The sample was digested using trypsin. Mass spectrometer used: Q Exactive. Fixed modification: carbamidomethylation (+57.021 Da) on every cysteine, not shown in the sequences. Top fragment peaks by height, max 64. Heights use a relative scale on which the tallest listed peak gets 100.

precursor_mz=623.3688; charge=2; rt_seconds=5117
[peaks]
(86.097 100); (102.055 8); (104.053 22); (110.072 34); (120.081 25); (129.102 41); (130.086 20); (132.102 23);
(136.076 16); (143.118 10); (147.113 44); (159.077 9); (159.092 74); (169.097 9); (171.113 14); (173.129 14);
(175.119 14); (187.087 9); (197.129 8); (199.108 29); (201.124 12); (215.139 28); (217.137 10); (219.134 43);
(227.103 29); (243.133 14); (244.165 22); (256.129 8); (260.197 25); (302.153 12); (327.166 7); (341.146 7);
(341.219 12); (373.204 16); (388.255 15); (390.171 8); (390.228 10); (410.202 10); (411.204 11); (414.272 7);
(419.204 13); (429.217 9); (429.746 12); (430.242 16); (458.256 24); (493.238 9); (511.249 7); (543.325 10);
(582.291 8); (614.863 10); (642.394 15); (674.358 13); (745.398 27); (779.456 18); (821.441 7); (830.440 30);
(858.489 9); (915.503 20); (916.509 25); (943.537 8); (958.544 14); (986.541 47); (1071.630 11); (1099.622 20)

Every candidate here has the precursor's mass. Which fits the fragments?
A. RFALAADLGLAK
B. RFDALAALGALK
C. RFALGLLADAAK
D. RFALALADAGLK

The answer is B, RFDALAALGALK.

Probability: 99%
Fragment matches: [(86.097, "imm(L/I)"), (120.081, "imm(F)"), (129.102, "y_1-H2O"), (130.086, "y_1-NH3"), (147.113, "y_1"), (260.197, "y_2"), (373.204, "b_7^2+"), (388.255, "y_4"), (414.272, "y_9^2+"), (419.204, "b_3"), (429.746, "b_8^2+"), (458.256, "b_9^2+"), (674.358, "b_6"), (745.398, "b_7"), (858.489, "b_8"), (915.503, "b_9"), (958.544, "a_10"), (986.541, "b_10"), (1071.630, "y_11-H2O"), (1099.622, "b_11")]